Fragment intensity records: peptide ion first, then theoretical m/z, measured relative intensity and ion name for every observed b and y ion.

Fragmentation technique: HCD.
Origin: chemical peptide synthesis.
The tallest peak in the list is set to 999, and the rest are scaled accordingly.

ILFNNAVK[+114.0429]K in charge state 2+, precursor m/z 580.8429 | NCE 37
147.113	100	y1
227.175	509	b2
374.244	20	b3
389.251	999	y2
467.759	20	y7^2+
488.319	340	y3
524.301	10	y8^2+
559.356	270	y4
673.399	310	y5
787.442	380	y6
934.510	500	y7
1047.595	100	y8

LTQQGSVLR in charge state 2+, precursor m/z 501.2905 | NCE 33
175.119	240	y1
215.139	150	b2
288.203	180	y2
330.195	10	y6^2+
343.198	20	b3
387.271	130	y3
394.225	30	y7^2+
444.749	20	y8^2+
471.256	20	b4
474.303	140	y4
531.325	999	y5
659.383	959	y6
787.442	759	y7
888.490	260	y8

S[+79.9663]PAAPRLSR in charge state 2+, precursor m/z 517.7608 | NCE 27
175.119	20	y1
314.698	60	y5^2+
350.217	70	y6^2+
385.735	250	y7^2+
434.262	999	y8^2+
628.389	30	y5

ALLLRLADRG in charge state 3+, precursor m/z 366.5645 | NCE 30
185.128	127	b2
232.140	190	y2
344.198	32	y6^2+
400.741	174	y7^2+
418.204	48	y4
457.283	999	y8^2+
531.289	127	y5

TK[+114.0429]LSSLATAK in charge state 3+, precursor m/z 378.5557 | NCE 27
147.113	330	y1
195.621	20	y4^2+
218.150	280	y2
252.163	40	y5^2+
319.198	410	y3
344.193	160	b2
390.235	999	y4
457.277	170	b3
503.319	220	y5
544.309	50	b4
590.351	290	y6
631.341	360	b5
677.383	270	y7
744.425	110	b6
790.467	60	y8

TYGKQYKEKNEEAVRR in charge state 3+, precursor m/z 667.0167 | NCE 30
175.119	100	y1
265.118	100	b2
501.278	100	y8^2+
629.847	200	y10^2+
711.378	400	y11^2+
775.408	500	y12^2+
867.966	999	y14^2+

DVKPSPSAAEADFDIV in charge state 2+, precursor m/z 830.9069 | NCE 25
118.086	30	y1
215.103	150	b2
231.170	480	y2
343.198	170	b3
346.197	50	y3
391.706	20	b8^2+
427.224	70	b9^2+
491.746	180	b10^2+
493.266	30	y4
527.282	230	b5
584.778	320	b12^2+
608.293	20	y5
624.335	10	b6
658.312	140	b13^2+
679.330	30	y6
711.367	100	b7
715.825	999	b14^2+
723.859	30	y14^2+
772.367	300	b15^2+
782.404	230	b8
808.372	30	y7
853.441	280	b9
879.409	30	y8
982.484	320	b10
1053.521	230	b11
1134.531	40	y11
1168.548	300	b12
1315.616	170	b13
1318.616	140	y13
1430.643	909	b14
1446.711	20	y14
1543.728	30	b15

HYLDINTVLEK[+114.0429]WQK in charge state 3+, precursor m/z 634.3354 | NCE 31
147.113	130	y1
275.171	70	y2
301.130	160	b2
321.666	20	b5^2+
378.687	70	b6^2+
414.214	50	b3
416.719	20	y5^2+
429.211	240	b7^2+
461.251	210	y3
473.261	100	y6^2+
522.795	20	y7^2+
529.241	310	b4
573.319	20	y8^2+
642.325	350	b5
703.389	280	y4
756.367	410	b6
800.938	20	y12^2+
813.917	20	b12^2+
832.431	470	y5
857.415	440	b7
945.515	999	y6
956.484	190	b8
1044.584	160	y7
1069.568	30	b9
1145.631	60	y8
1198.610	30	b10

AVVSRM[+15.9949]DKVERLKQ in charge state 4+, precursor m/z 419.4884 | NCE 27
147.076	70	y1
171.113	100	b2
386.737	10	y6^2+
450.785	40	y7^2+
469.258	130	y11^3+
502.280	999	y12^3+
535.303	160	y13^3+
673.399	30	y5
703.383	20	y11^2+
772.468	20	y6